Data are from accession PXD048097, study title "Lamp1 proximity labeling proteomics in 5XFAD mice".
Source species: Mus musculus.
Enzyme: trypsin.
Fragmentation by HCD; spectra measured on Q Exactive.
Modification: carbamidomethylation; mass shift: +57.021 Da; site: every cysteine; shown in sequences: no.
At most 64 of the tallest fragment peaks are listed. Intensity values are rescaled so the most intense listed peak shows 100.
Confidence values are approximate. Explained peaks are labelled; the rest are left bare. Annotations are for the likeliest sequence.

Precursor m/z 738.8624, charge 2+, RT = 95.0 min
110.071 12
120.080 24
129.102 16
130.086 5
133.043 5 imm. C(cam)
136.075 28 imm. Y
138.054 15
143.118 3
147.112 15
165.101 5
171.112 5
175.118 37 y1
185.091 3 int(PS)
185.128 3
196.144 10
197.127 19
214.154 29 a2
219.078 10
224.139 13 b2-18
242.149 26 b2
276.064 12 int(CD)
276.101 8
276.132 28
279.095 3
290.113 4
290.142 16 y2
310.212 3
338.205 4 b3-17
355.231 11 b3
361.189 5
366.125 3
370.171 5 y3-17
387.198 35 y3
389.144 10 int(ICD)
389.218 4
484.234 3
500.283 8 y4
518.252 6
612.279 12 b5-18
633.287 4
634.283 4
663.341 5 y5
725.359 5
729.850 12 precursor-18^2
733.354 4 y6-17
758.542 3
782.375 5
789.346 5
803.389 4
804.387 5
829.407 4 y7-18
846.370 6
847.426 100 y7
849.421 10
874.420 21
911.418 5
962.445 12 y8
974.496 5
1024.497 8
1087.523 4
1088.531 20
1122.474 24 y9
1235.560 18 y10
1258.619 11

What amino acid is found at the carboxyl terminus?
It is arginine (R).

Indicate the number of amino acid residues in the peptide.
It contains 12 residues.

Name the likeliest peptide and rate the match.
QLICDPSYIPDR
Estimated confidence: secure